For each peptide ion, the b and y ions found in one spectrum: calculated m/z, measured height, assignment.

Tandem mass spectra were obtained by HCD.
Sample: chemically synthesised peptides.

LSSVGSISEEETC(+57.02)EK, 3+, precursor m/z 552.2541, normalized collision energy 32
147.113,"564" = y1;
201.123,"999" = b2;
436.186,"489" = y3;
531.277,"325" = b6;
537.234,"462" = y4;
666.276,"464" = y5;
795.319,"694" = y6;
1011.394,"534" = y8

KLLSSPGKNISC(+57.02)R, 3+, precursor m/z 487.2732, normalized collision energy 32
175.119,"103" = y1;
211.594,"4" = y3++;
242.186,"86" = b2;
268.136,"9" = y4++;
325.158,"5" = y5++;
335.150,"55" = y2;
355.270,"68" = b3;
389.205,"89" = y6++;
406.255,"12" = b8++;
417.716,"59" = y7++;
422.182,"576" = y3;
442.302,"27" = b4;
463.277,"61" = b9++;
466.243,"999" = y8++;
509.759,"412" = y9++;
519.819,"12" = b10++;
529.334,"105" = b5;
535.266,"457" = y4;
553.275,"422" = y10++;
609.817,"856" = y11++;
626.387,"9" = b6;
649.309,"801" = y5;
666.359,"689" = y12++;
683.409,"98" = b7;
777.404,"46" = y6;
811.504,"76" = b8;
834.425,"141" = y7;
925.547,"9" = b9;
931.478,"271" = y8;
1018.510,"53" = y9;
1105.542,"103" = y10;
1218.626,"5" = y11

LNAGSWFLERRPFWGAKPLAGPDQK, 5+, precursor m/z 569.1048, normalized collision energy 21
147.113,"35" = y1;
228.134,"999" = b2;
275.171,"448" = y2;
299.171,"207" = b3;
413.227,"177" = y8++;
472.254,"31" = y13+++;
615.310,"133" = y6

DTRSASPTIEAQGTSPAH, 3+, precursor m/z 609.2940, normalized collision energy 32
156.077,"999" = y1;
217.082,"22" = b2;
227.114,"80" = y2;
309.646,"11" = b6++;
324.167,"661" = y3;
349.167,"61" = y7++;
358.172,"93" = b7++;
373.183,"25" = b3;
384.685,"18" = y8++;
408.696,"140" = b8++;
411.199,"248" = y4;
460.215,"16" = b4;
465.238,"113" = b9++;
512.246,"123" = y5;
529.759,"198" = b10++;
531.252,"69" = b5;
556.273,"44" = y11++;
565.278,"55" = b11++;
569.268,"716" = y6;
618.284,"359" = b6;
657.818,"41" = b13++;
697.326,"114" = y7;
715.337,"12" = b7;
768.363,"285" = y8;
800.384,"34" = b16++;
816.385,"707" = b8;
897.406,"162" = y9;
929.469,"284" = b9;
1010.490,"32" = y10;
1058.511,"198" = b10;
1111.538,"21" = y11;
1129.548,"92" = b11

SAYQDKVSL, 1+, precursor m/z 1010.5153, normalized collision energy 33
322.140,"585" = b3;
446.297,"228" = y4;
450.198,"255" = b4;
565.225,"448" = b5;
693.320,"197" = b6;
792.389,"999" = b7;
879.421,"123" = b8

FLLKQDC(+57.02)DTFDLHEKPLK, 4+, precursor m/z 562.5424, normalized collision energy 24
147.113,"21" = y1;
251.154,"9" = y6+++;
261.160,"196" = b2;
357.250,"19" = y3;
373.216,"12" = b6++;
374.244,"11" = b3;
376.227,"20" = y6++;
409.896,"6" = y10+++;
432.769,"110" = y7++;
448.238,"5" = y11+++;
453.231,"8" = b7++;
485.345,"8" = y4;
490.282,"8" = y8++;
501.582,"11" = y12+++;
510.745,"19" = b8++;
563.816,"41" = y9++;
614.340,"63" = y10++;
625.309,"140" = y15+++;
663.003,"999" = y16+++;
671.854,"74" = y11++;
692.316,"17" = b11++;
700.698,"208" = y17+++;
701.019,"252" = b17+++;
745.424,"11" = b6;
751.446,"14" = y6;
751.869,"33" = y12++;
809.383,"27" = y13++;
873.412,"66" = y14++

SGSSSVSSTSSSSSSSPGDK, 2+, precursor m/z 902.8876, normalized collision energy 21
147.113,"36" = y1;
262.140,"19" = y2;
319.125,"40" = b4;
319.161,"33" = y3;
406.157,"81" = b5;
416.214,"689" = y4;
503.246,"181" = y5;
505.225,"289" = b6;
590.278,"99" = y6;
592.257,"130" = b7;
677.310,"120" = y7;
679.289,"92" = b8;
764.342,"154" = y8;
780.337,"58" = b9;
787.345,"96" = y17++;
830.861,"66" = y18++;
851.374,"205" = y9;
867.369,"67" = b10;
938.406,"301" = y10;
954.401,"50" = b11;
1025.438,"384" = y11;
1126.486,"290" = y12;
1128.465,"23" = b13;
1213.518,"368" = y13;
1215.497,"39" = b14;
1300.550,"999" = y14;
1302.529,"86" = b15;
1389.561,"224" = b16;
1399.618,"169" = y15;
1486.650,"96" = y16

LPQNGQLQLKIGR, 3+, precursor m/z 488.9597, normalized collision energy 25
175.119,"33" = y1;
211.144,"184" = b2;
232.140,"78" = y2;
237.163,"42" = y4++;
293.705,"52" = y5++;
339.203,"43" = b3;
345.224,"147" = y3;
357.735,"45" = y6++;
414.277,"96" = y7++;
453.246,"43" = b4;
473.319,"192" = y4;
478.306,"19" = y8++;
506.817,"286" = y9++;
560.827,"14" = b10++;
563.838,"840" = y10++;
586.404,"198" = y5;
627.867,"999" = y11++;
676.394,"748" = y12++;
714.462,"85" = y6;
751.410,"45" = b7;
827.546,"50" = y7;
879.468,"78" = b8;
1126.669,"14" = y10